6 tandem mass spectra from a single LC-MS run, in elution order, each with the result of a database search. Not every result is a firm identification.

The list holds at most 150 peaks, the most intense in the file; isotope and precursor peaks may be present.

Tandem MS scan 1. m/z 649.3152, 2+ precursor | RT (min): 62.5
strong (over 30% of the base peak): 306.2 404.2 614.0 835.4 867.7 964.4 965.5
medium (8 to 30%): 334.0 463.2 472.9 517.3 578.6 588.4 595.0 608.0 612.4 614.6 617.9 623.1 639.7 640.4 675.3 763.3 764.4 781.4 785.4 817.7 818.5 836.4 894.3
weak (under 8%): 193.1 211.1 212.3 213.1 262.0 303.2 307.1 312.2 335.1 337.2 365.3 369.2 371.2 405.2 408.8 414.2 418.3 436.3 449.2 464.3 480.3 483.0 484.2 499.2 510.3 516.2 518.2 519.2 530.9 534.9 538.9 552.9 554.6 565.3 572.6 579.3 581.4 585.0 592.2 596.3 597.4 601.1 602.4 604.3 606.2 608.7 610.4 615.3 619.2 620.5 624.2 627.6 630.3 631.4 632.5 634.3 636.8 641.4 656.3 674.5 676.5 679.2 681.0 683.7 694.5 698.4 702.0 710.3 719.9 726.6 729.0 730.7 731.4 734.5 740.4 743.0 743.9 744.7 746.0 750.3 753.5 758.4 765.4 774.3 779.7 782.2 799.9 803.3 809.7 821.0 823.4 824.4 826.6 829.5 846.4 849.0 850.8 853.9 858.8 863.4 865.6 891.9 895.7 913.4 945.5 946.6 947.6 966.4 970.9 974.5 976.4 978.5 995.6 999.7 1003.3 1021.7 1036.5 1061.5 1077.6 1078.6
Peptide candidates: unknown
Precursor neutral mass: 1296.616 Da

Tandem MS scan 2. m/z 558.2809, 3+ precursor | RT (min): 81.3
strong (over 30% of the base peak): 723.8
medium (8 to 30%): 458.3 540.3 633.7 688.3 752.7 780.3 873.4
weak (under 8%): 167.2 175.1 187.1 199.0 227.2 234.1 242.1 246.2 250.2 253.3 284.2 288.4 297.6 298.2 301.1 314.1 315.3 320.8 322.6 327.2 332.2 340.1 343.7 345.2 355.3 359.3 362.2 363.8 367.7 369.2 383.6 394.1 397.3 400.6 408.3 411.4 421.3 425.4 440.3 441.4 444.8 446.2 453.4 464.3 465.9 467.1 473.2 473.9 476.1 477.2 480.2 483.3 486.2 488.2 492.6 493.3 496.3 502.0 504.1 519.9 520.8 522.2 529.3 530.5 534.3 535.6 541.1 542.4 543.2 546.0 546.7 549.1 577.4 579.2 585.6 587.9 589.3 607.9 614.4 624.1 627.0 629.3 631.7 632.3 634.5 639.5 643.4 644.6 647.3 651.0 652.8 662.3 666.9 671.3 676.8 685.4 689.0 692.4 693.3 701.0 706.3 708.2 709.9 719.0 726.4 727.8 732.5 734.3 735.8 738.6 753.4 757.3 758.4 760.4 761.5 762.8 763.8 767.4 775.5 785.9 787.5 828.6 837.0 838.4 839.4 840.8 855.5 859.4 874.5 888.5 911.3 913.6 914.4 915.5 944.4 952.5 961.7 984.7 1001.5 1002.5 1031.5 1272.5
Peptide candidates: no peptide assigned
Precursor neutral mass: 1671.821 Da

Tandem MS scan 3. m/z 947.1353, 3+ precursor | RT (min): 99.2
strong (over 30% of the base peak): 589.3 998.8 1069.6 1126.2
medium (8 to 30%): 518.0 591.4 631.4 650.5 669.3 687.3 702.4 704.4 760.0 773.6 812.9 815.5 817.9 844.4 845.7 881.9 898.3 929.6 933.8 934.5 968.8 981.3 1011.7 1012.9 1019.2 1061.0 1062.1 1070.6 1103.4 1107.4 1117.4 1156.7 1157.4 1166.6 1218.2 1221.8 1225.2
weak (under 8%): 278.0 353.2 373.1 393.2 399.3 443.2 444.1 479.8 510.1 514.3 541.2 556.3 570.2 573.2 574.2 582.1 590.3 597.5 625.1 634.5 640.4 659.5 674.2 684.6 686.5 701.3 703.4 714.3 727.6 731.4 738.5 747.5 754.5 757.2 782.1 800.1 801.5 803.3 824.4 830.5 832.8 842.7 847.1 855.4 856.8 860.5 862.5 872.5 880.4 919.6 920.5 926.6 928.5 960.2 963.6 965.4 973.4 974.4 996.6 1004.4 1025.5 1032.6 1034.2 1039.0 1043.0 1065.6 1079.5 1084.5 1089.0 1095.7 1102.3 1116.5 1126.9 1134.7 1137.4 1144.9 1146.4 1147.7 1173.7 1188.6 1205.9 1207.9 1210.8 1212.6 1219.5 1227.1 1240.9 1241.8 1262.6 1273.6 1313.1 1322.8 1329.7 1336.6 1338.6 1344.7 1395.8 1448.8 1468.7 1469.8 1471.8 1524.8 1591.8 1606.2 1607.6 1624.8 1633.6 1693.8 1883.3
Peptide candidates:
- ITAIEVESSSVHDQQLEEAALPSEEK 99%
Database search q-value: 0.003; Precursor neutral mass: 2838.384 Da
Marked peaks: {"1126.2": "b(21)++", "1069.6": "b(20)++", "589.3": "y(5)+", "998.8": "b(18)++", "773.6": "y(7)+", "702.4": "y(6)+", "844.4": "y(8)+", "1218.2": "b(23)++", "1061.0": "b(20)-NH3++ or b(20)-H2O++", "1156.7": "y(21)++", "815.5": "a(8)+", "812.9": "b(15)++", "1107.4": "y(20)++", "933.8": "b(17)++", "973.4": "y(9)+", "590.3": "y(5)+ isotope", "862.5": "y(15)++", "1116.5": "b(11)+", "974.4": "y(9)+ isotope", "1624.8": "b(15)+", "703.4": "y(6)+ isotope", "1313.1": "y(24)++", "399.3": "b(4)+", "1084.5": "y(10)-H2O+", "1471.8": "y(13)+"}

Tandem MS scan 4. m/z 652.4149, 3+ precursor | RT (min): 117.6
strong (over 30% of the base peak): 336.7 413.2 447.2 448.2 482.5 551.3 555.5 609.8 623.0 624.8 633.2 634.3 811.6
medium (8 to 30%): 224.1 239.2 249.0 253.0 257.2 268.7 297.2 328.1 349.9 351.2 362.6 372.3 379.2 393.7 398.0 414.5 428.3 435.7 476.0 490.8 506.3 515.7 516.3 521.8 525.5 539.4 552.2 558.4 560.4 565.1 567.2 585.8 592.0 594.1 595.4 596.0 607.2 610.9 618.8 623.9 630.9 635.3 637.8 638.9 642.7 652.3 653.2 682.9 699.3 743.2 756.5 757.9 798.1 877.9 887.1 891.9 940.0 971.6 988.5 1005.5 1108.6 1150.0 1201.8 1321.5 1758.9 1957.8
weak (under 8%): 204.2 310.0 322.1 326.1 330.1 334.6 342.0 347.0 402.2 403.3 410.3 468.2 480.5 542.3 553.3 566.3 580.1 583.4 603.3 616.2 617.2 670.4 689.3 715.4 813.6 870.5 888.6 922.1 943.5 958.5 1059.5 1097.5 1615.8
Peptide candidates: unassigned
Precursor neutral mass: 1954.223 Da

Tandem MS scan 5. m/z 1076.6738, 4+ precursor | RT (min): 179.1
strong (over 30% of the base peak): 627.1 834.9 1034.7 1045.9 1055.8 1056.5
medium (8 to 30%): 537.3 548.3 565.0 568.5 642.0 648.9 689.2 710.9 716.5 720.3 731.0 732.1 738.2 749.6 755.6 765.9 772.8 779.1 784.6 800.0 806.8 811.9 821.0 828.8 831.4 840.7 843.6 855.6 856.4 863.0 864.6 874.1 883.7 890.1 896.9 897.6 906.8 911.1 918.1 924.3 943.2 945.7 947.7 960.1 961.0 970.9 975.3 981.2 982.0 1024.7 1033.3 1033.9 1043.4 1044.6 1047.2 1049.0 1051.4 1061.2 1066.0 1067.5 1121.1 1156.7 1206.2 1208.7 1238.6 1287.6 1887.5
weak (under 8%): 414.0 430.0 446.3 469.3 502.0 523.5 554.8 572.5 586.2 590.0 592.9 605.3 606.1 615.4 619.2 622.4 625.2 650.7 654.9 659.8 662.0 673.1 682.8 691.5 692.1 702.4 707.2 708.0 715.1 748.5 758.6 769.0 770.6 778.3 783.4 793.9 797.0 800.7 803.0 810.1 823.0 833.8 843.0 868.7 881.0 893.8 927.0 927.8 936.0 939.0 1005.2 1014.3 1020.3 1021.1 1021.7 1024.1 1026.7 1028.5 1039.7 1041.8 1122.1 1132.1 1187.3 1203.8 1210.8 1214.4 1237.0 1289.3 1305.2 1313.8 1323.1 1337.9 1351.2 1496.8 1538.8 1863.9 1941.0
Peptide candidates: unknown
Precursor neutral mass: 4302.666 Da

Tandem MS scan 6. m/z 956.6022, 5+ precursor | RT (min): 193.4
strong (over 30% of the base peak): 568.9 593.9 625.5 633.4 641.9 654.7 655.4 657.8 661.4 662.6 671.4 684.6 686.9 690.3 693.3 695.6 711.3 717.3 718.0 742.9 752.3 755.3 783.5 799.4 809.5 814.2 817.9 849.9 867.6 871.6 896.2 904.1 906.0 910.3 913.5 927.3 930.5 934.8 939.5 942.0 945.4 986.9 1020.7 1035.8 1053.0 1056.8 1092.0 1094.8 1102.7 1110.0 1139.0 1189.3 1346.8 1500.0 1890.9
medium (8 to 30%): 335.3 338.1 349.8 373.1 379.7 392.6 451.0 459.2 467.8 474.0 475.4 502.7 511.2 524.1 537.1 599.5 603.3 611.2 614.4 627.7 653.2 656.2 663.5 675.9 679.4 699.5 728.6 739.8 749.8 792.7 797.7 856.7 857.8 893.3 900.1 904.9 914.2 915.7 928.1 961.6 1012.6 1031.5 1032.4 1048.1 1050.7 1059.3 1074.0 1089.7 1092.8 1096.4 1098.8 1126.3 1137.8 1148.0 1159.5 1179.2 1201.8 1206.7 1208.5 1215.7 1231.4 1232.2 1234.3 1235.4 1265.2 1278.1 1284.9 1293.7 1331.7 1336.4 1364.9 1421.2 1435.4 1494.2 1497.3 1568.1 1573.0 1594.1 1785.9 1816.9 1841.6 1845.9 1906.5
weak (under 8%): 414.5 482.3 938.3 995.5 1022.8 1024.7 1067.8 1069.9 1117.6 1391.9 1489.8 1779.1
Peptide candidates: no confident match
Precursor neutral mass: 4777.975 Da

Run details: The sample derives from Canis lupus familiaris. Recorded for this sample: strain: MDCK; material: extracellular vesicles from conditioned medium; medium: MEM with 5% exosome-depleted FBS; extract: ultracentrifugation pellet, tryptic digest. For digestion, trypsin was used. Tandem mass spectra were obtained on LTQ Orbitrap Elite. Fragments were measured at unit resolution, so match them within 0.5 m/z.